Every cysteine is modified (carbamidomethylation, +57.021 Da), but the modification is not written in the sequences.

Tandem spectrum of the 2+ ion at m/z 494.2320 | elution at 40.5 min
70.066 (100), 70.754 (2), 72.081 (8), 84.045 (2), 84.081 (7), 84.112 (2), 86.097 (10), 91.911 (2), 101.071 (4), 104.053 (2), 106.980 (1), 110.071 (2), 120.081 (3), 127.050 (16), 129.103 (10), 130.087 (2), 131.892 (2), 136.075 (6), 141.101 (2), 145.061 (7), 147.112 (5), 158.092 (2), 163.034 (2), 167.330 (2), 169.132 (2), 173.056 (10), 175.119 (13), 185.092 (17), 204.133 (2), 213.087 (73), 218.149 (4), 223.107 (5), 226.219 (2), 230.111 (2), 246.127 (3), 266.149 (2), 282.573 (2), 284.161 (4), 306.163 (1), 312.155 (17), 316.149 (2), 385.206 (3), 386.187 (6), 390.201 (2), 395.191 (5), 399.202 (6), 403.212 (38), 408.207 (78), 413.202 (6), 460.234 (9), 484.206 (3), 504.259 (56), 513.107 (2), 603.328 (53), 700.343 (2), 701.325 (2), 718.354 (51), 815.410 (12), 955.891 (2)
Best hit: GDPDVTPMR (0.99)
Monoisotopic mass: 986.4491 Da
Precursor mass error: +0.3 ppm
Intensity explained: 81%
Measured neutral mass: 986.449 Da
Explained peaks:
70.066 → P immonium
72.081 → V immonium
104.053 → M immonium
145.061 → a2
158.092 → y1-NH3
173.056 → b2
175.119 → y1
185.092 → int(DP-CO)
213.087 → int(DP)
312.155 → int(PDV)
316.149 → int(DVT)
386.187 → y3-NH3
399.202 → y7-H2O++
403.212 → y3
408.207 → y7++
413.202 → int(PDVT)
484.206 → b5
504.259 → y4
603.328 → y5
700.343 → y6-H2O
701.325 → y6-NH3
718.354 → y6
815.410 → y7

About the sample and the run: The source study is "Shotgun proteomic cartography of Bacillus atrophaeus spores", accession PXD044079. This one is from Bacillus atrophaeus ATCC 9372. Experimental condition: strain: ATCC 9372; material: spores; extract: SDS-PAGE single band, trypsin digest. The proteins underwent trypsin digestion. Acquired on Q Exactive HF.